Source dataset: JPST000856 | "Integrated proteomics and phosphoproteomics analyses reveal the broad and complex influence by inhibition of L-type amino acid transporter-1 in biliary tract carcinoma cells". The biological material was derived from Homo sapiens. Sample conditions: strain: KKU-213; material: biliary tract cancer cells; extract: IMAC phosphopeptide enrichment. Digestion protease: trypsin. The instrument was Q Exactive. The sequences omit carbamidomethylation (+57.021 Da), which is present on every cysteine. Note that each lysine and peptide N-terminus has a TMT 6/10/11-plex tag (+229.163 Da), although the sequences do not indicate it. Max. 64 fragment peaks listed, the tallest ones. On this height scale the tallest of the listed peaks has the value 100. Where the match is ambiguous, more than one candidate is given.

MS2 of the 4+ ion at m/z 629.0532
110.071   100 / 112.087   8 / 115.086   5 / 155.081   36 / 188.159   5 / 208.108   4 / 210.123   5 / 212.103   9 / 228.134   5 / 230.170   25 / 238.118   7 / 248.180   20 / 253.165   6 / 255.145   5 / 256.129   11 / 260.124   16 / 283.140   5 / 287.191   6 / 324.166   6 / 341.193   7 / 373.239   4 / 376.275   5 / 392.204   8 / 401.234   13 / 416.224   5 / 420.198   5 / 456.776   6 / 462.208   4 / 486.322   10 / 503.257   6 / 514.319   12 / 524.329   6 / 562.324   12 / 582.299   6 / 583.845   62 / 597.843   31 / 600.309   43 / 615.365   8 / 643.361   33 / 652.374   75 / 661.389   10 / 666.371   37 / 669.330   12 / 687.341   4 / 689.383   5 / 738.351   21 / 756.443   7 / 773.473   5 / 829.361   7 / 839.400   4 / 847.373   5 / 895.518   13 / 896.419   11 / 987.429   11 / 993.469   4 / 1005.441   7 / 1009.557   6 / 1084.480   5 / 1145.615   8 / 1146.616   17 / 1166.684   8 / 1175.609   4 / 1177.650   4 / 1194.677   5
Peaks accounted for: 110.071 is H immonium | 112.087 is R-NH3 immonium | 155.081 is internal PG | 212.103 is internal PGG | 228.134 is internal NL | 230.170 is whole tag | 260.124 is y3 | 283.140 is internal PGGA | 287.191 is b1 | 341.193 is internal PSR | 373.239 is a2 | 401.234 is b2 | 416.224 is y4 | 420.198 is internal PGGAH | 456.776 is b6 2+ | 486.322 is a3 | 503.257 is y5 | 514.319 is b3 | 562.324 is b9 2+ | 582.299 is y6-H2O | 597.843 is b10 2+ | 600.309 is y6 | 615.365 is a4 | 643.361 is b4 | 666.371 is b11 2+ | 669.330 is y7-H2O | 687.341 is y7 | 756.443 is b5 | 829.361 is y8-H2O | 847.373 is y8 | 895.518 is b6-NH3 | 987.429 is y10-H3PO4 | 1084.480 is y11-H3PO4 | 1166.684 is a10 | 1177.650 is b10-NH3 | 1194.677 is b10
First choice: GNLELRPGGAHPGT[Phospho]CSPSRPGS (80%); alternatively GNLELRPGGAHPGTCS[Phospho]PSRPGS (15%)
The peaks do not settle the modification site.
Protein match: CDK5 regulatory subunit-associated protein 2 (CDK5RAP2, Q96SN8); Residues: 1872-1893; Precursor neutral mass: 2512.184 Da